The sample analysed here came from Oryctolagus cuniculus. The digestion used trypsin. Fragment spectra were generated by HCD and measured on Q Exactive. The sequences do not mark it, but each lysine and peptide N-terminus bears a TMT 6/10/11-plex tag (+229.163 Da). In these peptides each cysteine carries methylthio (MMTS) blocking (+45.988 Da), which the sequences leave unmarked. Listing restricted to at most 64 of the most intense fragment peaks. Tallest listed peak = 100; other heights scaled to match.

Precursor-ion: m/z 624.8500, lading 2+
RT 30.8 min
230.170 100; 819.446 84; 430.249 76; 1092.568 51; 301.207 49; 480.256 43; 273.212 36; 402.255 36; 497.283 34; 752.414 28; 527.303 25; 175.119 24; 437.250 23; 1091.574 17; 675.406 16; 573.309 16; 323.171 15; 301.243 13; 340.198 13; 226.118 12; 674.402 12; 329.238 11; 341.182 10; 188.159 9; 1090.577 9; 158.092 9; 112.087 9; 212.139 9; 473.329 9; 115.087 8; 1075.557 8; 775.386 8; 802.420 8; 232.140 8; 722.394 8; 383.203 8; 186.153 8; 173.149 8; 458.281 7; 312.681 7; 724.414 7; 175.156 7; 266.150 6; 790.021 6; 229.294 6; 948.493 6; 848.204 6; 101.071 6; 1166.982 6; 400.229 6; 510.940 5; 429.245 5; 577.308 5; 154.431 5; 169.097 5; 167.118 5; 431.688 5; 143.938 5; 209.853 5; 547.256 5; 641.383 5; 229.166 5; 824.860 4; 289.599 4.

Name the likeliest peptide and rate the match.
- AEPPQPPAGR	99%

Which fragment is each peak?
  175.119 y1
  232.140 y2
  400.229 y4
  497.283 y5
  722.394 y7
  819.446 y8
  948.493 y9
  301.207 b1
  430.249 b2
  527.303 b3
  752.414 b5
  158.092 y1-17
  383.203 y4-17
  480.256 y5-17
  802.420 y8-17
  273.212 a1
  402.255 a2
  724.414 a5
  169.097 int. PA
  226.118 int. PQ
  266.150 int. PPA
  323.171 int. PPQ
  101.071 Q immonium
  112.087 R-17 immonium
  230.170 intact tag

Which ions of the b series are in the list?
b1, b2, b3 and b5.

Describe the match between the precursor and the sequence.
The mass error is +2.3 ppm, as the calculated m/z is 624.8485.

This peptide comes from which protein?
Nestin (NES, G1SFG7), residues 1035 to 1044.